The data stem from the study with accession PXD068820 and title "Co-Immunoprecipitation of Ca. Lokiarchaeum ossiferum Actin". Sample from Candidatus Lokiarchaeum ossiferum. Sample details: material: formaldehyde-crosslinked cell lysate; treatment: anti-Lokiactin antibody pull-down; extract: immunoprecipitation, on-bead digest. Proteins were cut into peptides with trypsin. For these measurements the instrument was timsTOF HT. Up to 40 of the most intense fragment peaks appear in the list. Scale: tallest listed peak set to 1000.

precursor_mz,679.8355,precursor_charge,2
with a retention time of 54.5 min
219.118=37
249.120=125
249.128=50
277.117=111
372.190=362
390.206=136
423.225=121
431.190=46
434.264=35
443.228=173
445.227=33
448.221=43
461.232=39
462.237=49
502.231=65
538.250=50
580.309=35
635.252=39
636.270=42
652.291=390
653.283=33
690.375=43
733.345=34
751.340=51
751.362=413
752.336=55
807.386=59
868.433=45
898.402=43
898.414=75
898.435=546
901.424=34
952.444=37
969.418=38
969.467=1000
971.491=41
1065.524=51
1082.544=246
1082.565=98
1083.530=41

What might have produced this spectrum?
EFIAFVNDFEK [almost certain]

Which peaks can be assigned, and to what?
249.120 = a2 | 277.117 = b2 | 372.190 = b3-H2O | 390.206 = b3 | 423.225 = y3 | 443.228 = b4-H2O | 461.232 = b4 | 538.250 = y4 | 652.291 = y5 | 733.345 = y6-H2O | 751.362 = y6 | 898.435 = y7 | 952.444 = y8-NH3 | 969.467 = y8 | 1065.524 = b9-H2O | 1082.544 = y9 | 1083.530 = b9

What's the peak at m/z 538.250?
Peak at m/z 538.250, assigned y4: the last 4 residues (DFEK), charge 1+.

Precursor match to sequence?
The theoretical value, m/z 679.8350, yields a relative error of +0.8 ppm.